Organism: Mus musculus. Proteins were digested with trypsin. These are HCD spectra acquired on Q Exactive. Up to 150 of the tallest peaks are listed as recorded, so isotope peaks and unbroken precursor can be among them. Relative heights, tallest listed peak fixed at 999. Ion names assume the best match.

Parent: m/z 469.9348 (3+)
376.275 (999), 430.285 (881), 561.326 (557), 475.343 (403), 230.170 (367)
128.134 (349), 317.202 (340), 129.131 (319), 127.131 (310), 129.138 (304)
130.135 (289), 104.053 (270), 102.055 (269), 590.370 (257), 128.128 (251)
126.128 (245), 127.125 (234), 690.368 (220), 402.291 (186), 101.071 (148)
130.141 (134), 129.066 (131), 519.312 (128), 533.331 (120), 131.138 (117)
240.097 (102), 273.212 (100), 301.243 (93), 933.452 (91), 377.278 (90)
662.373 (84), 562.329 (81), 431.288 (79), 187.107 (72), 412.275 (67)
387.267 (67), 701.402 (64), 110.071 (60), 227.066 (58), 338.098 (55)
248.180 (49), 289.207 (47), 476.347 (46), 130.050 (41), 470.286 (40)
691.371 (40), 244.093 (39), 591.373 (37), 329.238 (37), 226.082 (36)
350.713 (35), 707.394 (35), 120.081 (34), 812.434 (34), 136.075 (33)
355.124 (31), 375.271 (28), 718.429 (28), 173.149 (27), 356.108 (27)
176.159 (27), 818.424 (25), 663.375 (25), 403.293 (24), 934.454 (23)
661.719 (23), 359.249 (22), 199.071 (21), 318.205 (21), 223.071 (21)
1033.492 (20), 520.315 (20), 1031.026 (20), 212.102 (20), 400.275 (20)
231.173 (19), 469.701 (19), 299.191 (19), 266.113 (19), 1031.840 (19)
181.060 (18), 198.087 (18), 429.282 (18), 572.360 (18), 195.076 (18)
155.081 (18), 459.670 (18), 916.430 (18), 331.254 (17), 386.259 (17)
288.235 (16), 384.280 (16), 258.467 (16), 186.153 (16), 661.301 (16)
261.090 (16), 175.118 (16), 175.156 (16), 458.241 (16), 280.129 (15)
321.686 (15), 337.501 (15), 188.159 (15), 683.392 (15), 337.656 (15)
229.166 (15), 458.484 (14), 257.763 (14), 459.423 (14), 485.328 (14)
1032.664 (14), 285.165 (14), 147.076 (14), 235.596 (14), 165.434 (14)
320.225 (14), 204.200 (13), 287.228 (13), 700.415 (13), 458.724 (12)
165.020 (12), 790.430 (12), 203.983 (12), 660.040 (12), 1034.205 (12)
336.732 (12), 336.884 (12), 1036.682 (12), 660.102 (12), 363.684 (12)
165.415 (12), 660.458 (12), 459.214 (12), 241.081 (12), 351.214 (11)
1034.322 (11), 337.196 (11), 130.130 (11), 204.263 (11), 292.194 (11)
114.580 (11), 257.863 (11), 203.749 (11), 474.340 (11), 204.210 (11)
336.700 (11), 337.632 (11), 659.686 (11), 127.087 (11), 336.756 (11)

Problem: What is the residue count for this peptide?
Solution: Number of residues: 8.

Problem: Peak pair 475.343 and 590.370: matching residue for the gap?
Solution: They sit 115.027 apart, and that matches aspartate (D) (residue mass 115.027).

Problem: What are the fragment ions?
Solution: 101.07 [imm(Q)], 102.06 [imm(E)], 104.05 [imm(M)], 126.13 [reporter ion], 127.13 [reporter ion], 127.13 [reporter ion], 128.13 [reporter ion], 128.13 [reporter ion], 129.13 [reporter ion], 129.14 [reporter ion], 130.13 [reporter ion], 130.14 [reporter ion], 130.14 [reporter ion], 131.14 [reporter ion], 230.17 [intact tag], 231.17 [intact tag isotope], 244.09 [QD internal], 261.09 [ME internal], 289.21 [a1], 317.20 [b1], 318.21 [b1 isotope], 350.71 [y4-H2O++], 351.21 [y4-H2O++ isotope], 359.25 [y1-NH3], 376.28 [y1], 377.28 [y1 isotope], 402.29 [a2], 403.29 [a2 isotope], 412.28 [b2-H2O], 430.29 [b2], 431.29 [b2 isotope], 475.34 [y2], 476.35 [y2 isotope], 533.33 [a3], 561.33 [b3], 562.33 [b3 isotope], 572.36 [y3-H2O], 590.37 [y3], 591.37 [y3 isotope], 662.37 [a4], 663.38 [a4 isotope], 690.37 [b4], 691.37 [b4 isotope], 700.42 [y4-H2O], 701.40 [y4-NH3], 718.43 [y4], 790.43 [a5], 818.42 [b5], 916.43 [b6-NH3], 933.45 [b6], 934.45 [b6 isotope]

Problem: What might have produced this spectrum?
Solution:
* (+229.16)-SLMEQDVK(+229.16) | high

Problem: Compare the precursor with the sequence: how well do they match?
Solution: Expected m/z 469.9354; deviation -1.4 ppm.

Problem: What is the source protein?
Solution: Fermitin family homolog 2 (Fermt2, Q8CIB5), residues 258 to 265.

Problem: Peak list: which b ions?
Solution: b1, b2, b3, b4, b5 and b6.

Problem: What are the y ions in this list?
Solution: y1, y2, y3 and y4.